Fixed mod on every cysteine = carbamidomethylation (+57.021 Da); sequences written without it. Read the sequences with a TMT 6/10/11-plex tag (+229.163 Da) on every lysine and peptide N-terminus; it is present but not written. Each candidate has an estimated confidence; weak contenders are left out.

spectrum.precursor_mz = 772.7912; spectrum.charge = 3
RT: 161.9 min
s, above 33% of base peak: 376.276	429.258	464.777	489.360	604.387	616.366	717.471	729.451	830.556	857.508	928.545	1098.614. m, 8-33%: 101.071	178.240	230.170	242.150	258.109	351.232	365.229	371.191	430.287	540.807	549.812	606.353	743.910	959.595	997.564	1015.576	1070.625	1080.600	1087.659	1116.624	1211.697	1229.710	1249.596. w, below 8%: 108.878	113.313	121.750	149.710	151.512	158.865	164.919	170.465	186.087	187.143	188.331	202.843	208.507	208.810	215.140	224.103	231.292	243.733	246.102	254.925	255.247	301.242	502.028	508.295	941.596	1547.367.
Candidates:
1. VTWIQASTLQELLDLK [confident]
PTMs: only the fixed ones
Share of listed intensity explained: 72%
Cleavages seen: 14 of 15
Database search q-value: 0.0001
Peaks accounted for: 101.071 -> imm(Q), 187.143 -> internal-TL-CO, 215.140 -> internal-TL, 230.170 -> whole tag, 242.150 -> internal-IQ, 258.109 -> internal-QE, 301.242 -> a1, 371.191 -> internal-LQE, 376.276 -> y1, 430.287 -> b2, 489.360 -> y2, 604.387 -> y3, 616.366 -> b3, 717.471 -> y4, 729.451 -> b4, 830.556 -> y5, 857.508 -> b5, 928.545 -> b6, 941.596 -> y6-H2O, 959.595 -> y6, 997.564 -> b7-H2O, 1015.576 -> b7, 1070.625 -> y7-NH3, 1087.659 -> y7, 1098.614 -> b8-H2O, 1116.624 -> b8, 1211.697 -> b9-H2O, 1229.710 -> b9

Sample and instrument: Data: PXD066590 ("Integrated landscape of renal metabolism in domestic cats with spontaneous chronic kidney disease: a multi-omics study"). The specimen is from Felis catus. The sample: material: kidney medulla. The proteins underwent trypsin digestion. Instrument | Orbitrap Fusion Lumos.